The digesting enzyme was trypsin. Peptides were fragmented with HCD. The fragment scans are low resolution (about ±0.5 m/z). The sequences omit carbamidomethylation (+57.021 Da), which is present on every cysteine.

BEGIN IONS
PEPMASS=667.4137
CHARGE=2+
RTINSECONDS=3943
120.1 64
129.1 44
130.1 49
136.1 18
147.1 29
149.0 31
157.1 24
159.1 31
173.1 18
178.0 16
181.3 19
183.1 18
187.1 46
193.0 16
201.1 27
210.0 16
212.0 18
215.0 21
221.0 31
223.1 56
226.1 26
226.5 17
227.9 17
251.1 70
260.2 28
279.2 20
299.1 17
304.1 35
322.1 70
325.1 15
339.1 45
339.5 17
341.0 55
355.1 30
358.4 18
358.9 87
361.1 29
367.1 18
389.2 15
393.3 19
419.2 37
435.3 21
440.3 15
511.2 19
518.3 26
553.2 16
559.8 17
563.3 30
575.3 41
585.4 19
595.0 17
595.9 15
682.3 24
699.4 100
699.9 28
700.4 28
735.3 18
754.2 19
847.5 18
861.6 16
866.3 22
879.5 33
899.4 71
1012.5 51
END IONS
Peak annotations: 147.1: y1 +K, 260.2: y2 +L, 361.1: y3 +T, 699.4: y6 +PQL, 899.4: y8 +TV, 1012.5: y9 +L, 575.3: y10^2 +H, 322.1: b3 +AIH, 435.3: b4 +L, 129.1: y1-18, 304.1: b3-18, 518.3: b5-18, 157.1: a2
Candidate peptides:
1. AIHLTVPQLTLK | 99%
Modifications: none | Error: -0.1 ppm | Matched intensity: 29% | Bond coverage: 7 of 11